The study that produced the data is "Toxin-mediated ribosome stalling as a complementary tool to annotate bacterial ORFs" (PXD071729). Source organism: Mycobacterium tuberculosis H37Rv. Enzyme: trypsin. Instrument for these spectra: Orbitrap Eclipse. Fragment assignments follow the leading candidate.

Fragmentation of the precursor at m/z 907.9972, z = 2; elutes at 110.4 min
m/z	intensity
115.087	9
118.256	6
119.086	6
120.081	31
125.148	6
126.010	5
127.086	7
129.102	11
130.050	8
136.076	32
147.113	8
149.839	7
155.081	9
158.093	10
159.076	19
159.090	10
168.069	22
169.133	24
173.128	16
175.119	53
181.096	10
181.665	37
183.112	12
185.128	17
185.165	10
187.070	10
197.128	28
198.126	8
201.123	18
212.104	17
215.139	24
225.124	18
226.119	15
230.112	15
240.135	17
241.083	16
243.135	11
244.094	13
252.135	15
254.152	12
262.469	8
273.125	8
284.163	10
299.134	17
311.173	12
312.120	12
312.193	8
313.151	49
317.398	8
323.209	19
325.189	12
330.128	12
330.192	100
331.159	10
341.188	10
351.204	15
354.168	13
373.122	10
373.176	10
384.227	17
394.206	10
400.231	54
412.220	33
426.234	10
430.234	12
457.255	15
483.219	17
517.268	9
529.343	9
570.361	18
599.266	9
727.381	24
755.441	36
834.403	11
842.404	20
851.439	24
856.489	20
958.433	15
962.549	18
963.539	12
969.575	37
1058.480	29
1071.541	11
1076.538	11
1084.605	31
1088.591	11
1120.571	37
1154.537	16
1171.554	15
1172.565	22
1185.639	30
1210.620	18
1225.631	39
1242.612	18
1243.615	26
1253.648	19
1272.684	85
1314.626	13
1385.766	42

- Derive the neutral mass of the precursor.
  1813.980 Da, the result of (m/z minus 1.00728) times 2.

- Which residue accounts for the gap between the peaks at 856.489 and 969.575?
  A gap of 113.086 fits leucine or isoleucine (L/I), residue mass 113.084.

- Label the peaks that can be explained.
  175.119 [y1]; 529.343 [y4]; 755.441 [y6]; 856.489 [y7]; 969.575 [y8]; 1084.605 [y9]; 1185.639 [y10]; 1272.684 [y11]; 1385.766 [y12]; 159.076 [b2]; 230.112 [b3]; 331.159 [b4]; 430.234 [b5]; 158.093 [y1-NH3]; 212.104 [b3-H2O]; 313.151 [b4-H2O]; 412.220 [b5-H2O]; 312.193 [internal-LTP]

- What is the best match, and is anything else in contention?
  TGATVISTDLTPELLQR 99%

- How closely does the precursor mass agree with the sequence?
  The calculated m/z is 907.9965, so the error is +0.7 ppm.